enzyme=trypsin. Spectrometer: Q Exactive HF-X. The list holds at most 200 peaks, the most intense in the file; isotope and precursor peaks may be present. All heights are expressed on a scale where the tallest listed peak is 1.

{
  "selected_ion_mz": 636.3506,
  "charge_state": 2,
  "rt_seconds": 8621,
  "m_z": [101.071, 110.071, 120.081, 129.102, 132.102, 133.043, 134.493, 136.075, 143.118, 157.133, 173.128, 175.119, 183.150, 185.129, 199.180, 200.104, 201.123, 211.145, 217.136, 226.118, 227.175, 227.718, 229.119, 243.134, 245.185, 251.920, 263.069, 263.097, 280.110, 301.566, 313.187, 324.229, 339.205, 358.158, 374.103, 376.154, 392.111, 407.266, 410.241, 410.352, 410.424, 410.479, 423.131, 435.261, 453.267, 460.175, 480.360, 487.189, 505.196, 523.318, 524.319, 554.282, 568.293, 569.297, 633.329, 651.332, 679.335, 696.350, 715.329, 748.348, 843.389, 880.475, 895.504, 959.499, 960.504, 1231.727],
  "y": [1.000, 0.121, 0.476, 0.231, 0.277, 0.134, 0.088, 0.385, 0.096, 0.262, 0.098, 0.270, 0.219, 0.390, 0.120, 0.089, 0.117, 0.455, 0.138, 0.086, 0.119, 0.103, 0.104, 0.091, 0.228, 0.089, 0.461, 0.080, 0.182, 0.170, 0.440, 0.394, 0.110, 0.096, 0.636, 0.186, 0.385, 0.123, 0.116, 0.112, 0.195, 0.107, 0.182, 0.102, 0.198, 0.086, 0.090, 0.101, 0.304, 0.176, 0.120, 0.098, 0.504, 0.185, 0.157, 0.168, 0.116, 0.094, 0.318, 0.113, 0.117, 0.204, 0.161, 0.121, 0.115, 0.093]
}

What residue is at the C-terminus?
L/I, leucine or isoleucine.

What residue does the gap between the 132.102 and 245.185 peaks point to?
Spacing 113.083 -> leucine or isoleucine (L/I), residue mass 113.084.

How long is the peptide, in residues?
Its length is 11 residues.

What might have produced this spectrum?
1. LAQPLLEDM(+15.99)LL, 0.99

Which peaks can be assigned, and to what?
101.071,imm. Q
132.102,y1
157.133,a2
185.129,b2
227.175,y2-H2O
245.185,y2
313.187,b3
410.241,b4
523.318,b5
524.319,b5 M+1
880.475,b8
959.499,y8
960.504,y8 M+1